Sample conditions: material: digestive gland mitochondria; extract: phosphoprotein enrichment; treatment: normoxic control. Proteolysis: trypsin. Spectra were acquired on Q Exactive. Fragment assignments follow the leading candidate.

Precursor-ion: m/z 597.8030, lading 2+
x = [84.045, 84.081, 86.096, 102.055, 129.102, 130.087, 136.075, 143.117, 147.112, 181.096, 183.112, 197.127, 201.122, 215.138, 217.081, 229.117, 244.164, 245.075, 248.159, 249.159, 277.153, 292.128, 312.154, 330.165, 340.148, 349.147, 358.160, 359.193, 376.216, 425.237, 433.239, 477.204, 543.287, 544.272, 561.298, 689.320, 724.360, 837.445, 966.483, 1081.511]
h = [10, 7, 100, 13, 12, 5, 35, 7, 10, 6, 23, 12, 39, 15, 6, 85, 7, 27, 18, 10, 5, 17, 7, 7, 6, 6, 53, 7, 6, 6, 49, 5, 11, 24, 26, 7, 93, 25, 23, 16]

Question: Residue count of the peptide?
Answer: The peptide has 10 residues.

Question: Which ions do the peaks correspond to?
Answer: 147.112 (y1 +K), 248.159 (y2 +T), 376.216 (y3 +Q), 433.239 (y4 +G), 561.298 (y5 +Q), 724.360 (y6 +Y), 837.445 (y7 +I), 966.483 (y8 +E), 1081.511 (y9 +D), 229.117 (b2 +LD), 358.160 (b3 +E), 129.102 (y1-H2O), 130.087 (y1-NH3), 359.193 (y3-NH3), 543.287 (y5-H2O), 544.272 (y5-NH3), 340.148 (b3-H2O), 201.122 (a2), 330.165 (a3), 217.081 (int(DE-CO)), 245.075 (int(DE)), 249.159 (int(IY-CO)), 277.153 (int(IY)), 292.128 (int(YQ)), 349.147 (int(YQG)), 477.204 (int(YQGQ)), 84.045 (E-H2O immonium), 84.081 (K-NH3 immonium), 86.096 (L/I immonium), 102.055 (E immonium), 136.075 (Y immonium)

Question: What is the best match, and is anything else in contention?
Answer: LDEIYQGQTK
Conf.: 0.99

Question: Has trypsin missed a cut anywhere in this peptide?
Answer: Missed cleavages: none.

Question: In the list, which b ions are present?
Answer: b2 and b3.